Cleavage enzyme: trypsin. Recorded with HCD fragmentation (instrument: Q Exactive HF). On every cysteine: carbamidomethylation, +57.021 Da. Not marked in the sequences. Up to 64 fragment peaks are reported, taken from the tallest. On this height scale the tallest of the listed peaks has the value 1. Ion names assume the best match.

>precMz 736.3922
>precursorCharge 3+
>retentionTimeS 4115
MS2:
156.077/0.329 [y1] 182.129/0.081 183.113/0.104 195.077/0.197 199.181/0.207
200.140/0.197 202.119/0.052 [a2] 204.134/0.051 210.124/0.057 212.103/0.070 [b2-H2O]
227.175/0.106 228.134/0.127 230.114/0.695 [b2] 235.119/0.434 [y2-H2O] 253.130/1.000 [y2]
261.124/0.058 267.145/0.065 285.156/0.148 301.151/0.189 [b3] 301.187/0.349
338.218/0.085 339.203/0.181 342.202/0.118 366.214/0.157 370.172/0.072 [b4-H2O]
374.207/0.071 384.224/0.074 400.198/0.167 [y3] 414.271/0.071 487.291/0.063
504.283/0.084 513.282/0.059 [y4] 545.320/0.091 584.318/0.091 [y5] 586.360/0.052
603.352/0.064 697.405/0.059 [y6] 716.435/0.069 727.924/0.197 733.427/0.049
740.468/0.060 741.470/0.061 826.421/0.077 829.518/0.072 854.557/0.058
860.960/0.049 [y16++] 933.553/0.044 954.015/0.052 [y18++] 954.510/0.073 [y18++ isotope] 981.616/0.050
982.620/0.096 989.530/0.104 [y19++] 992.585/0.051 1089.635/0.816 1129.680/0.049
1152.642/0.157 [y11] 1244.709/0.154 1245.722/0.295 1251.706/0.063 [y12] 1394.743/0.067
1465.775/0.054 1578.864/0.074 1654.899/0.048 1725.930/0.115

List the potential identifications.
TQASVAFNHVGLDGLLALFPH
Est. probability: 99%
Also possible: none close
Apparently also in the isolation window: LLDFGAIVNILPGK, charge 2, m/z 735.44; its peaks: 204.134 -> y2, 227.175 -> b2, 301.187 -> y3, 342.202 -> b3, 414.271 -> y4, 740.468 -> y7, 981.616 -> y10